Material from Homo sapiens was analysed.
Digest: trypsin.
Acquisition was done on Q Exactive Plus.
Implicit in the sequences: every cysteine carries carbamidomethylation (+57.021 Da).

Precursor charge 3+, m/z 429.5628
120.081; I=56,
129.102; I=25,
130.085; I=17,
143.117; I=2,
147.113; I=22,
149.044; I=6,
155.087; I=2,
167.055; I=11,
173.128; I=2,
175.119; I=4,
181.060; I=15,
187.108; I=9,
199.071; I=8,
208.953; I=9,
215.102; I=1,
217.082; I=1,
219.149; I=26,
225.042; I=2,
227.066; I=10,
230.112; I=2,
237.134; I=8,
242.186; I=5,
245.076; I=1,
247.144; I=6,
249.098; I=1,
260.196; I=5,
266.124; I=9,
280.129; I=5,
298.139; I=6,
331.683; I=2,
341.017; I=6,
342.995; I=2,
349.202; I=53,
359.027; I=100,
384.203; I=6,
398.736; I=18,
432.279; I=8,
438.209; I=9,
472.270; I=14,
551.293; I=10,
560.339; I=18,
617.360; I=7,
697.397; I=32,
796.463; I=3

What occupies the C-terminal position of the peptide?
Lysine, K.

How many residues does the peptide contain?
11 amino acid residues.

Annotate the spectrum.
y1 at 147.113, y2 at 260.196, y4 at 432.279, y5 at 560.339, y6 at 697.397, y6++ at 349.202, y7 at 796.463, y7++ at 398.736, y8++ at 472.270, b2 at 245.076, y1-H2O at 129.102, y1-NH3 at 130.085, y2-H2O at 242.186, b2-H2O at 227.066, a2 at 217.082, int DV-CO at 187.108, int DV at 215.102, int VF-CO at 219.149, int QT at 230.112, int VH at 237.134, int VF at 247.144, int HQ at 266.124, int FVH at 384.203, int HQTA at 438.209, imm(F) at 120.081

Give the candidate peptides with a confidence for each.
EDVFVHQTAIK
Match probability: 0.99

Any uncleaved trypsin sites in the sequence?
No missed sites.

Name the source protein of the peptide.
Y-box-binding protein 1 (YBX1, P67809), residues 82 to 92 (not unique: other genes encoding it, 2).

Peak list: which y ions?
y1, y2, y4, y5, y6, y7 and y8.

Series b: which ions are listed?
b2.